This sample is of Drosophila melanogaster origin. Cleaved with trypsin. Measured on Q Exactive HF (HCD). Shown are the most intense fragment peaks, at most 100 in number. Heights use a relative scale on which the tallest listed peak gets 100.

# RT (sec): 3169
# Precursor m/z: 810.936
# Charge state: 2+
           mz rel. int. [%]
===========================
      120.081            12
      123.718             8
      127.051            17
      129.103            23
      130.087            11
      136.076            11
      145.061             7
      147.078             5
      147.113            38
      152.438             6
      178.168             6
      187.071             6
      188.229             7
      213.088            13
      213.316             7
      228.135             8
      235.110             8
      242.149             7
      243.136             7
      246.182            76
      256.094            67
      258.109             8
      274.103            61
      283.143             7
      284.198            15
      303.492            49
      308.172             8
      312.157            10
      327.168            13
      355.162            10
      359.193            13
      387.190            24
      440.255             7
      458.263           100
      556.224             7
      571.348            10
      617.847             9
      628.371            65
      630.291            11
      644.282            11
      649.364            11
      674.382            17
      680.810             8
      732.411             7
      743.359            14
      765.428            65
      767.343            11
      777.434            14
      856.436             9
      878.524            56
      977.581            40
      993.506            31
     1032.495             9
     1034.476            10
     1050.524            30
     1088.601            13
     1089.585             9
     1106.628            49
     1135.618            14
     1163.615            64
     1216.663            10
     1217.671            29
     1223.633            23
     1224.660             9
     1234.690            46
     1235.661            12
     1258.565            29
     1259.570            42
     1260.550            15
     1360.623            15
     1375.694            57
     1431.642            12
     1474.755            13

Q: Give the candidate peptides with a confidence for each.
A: {"GSEIQEVLHGLPDVK": "99%"}

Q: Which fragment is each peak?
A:
| m/z | ion |
|---|---|
| 127.051 | b2-H2O |
| 129.103 | y1-H2O |
| 130.087 | y1-NH3 |
| 145.061 | b2 |
| 147.113 | y1 |
| 213.088 | internal PD |
| 242.149 | internal IQ |
| 243.136 | internal EI |
| 246.182 | y2 |
| 256.094 | b3-H2O |
| 258.109 | internal QE |
| 274.103 | b3 |
| 308.172 | internal LHG |
| 312.157 | internal PDV |
| 359.193 | a4 |
| 387.190 | b4 |
| 440.255 | y4-H2O |
| 458.263 | y4 |
| 571.348 | y5 |
| 617.847 | y11++ |
| 628.371 | y6 |
| 644.282 | b6 |
| 674.382 | y12++ |
| 743.359 | b7 |
| 765.428 | y7 |
| 856.436 | b8 |
| 878.524 | y8 |
| 977.581 | y9 |
| 993.506 | b9 |
| 1050.524 | b10 |
| 1088.601 | y10-H2O |
| 1089.585 | y10-NH3 |
| 1106.628 | y10 |
| 1135.618 | a11 |
| 1163.615 | b11 |
| 1216.663 | y11-H2O |
| 1217.671 | y11-NH3 |
| 1234.690 | y11 |
| 1375.694 | b13 |
| 1474.755 | b14 |

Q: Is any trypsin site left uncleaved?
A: It has none.